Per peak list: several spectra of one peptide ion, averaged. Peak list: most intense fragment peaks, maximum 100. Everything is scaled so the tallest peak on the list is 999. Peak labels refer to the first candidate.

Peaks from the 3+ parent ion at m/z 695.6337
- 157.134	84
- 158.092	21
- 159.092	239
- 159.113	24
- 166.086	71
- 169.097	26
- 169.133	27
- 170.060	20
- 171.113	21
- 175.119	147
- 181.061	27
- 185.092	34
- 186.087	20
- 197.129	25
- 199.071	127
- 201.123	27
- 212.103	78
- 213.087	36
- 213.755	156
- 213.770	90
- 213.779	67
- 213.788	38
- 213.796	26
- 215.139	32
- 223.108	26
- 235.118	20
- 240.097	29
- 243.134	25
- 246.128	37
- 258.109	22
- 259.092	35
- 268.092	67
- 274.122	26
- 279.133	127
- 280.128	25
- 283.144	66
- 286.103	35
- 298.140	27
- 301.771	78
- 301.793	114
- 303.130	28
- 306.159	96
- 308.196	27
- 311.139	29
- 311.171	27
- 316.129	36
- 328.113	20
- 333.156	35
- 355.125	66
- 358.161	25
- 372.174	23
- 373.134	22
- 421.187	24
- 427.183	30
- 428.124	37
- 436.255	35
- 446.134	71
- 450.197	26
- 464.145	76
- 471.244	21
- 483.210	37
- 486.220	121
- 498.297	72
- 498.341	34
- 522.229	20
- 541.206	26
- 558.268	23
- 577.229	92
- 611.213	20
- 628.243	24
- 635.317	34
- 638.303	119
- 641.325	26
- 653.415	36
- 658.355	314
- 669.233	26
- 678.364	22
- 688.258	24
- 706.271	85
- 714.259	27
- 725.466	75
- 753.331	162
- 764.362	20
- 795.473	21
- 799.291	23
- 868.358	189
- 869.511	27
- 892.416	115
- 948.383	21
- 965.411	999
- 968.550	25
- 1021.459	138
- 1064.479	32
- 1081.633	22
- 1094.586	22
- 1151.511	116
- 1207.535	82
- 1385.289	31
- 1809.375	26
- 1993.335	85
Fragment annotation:
965.411: y7
159.092: Imm-W
868.358: y6
753.331: y5
175.119: y1
199.071: b2-H2O
638.303: y4
1151.511: y9
577.229: b5
706.271: b6
464.145: b4
446.134: b4-H2O
246.128: int(C[+57.0215]I-CO)
483.210: y7++
213.087: int(PD)
286.103: b3-H2O
259.092: int(EE)
185.092: int(PD-CO)
1064.479: y8
215.139: int(IE-CO)
427.183: int(VPDD)
311.139: y4-NH3++
169.133: int(VP-CO)
274.122: int(C[+57.0215]I)
243.134: int(IE)
358.161: int(EEV)
197.129: int(VP)
628.243: int(PDDNW)
688.258: b6-H2O
372.174: int(IEE)
471.244: int(IEEV)
948.383: y7-NH3
158.092: y1-NH3
328.113: int(PDD)
Putative IDs: {"[+42.0106]-SSSC[+57.0215]IEEVSVPDDNWYR": "very high"}
Protein: Cyclopropane-fatty-acyl-phospholipid synthase (cfa, P0A9H7)

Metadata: Organism of origin: Escherichia coli. Peptide fragmentation: HCD.